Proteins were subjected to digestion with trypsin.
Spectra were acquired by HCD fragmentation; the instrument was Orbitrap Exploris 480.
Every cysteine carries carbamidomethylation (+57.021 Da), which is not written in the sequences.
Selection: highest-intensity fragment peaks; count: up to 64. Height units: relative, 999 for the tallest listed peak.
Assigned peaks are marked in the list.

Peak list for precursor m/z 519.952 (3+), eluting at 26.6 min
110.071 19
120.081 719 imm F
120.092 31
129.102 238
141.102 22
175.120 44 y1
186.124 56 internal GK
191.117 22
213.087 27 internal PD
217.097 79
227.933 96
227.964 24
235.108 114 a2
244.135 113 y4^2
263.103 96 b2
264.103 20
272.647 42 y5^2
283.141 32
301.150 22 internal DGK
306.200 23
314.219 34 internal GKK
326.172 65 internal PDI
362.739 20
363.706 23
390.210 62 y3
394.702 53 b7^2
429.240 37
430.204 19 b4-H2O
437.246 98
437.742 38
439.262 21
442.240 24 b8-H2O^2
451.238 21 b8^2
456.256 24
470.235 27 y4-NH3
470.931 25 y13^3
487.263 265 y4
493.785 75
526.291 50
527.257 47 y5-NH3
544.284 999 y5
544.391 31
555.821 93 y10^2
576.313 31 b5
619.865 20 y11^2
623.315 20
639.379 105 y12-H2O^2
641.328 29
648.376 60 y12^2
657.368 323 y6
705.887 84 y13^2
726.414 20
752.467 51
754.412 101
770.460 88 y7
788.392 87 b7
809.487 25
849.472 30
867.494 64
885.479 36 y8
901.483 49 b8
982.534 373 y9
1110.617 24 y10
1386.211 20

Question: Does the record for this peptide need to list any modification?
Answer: No, there is none to report.

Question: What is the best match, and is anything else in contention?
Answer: FDGKKPDILGPNTR
Assignment confidence: high, 99%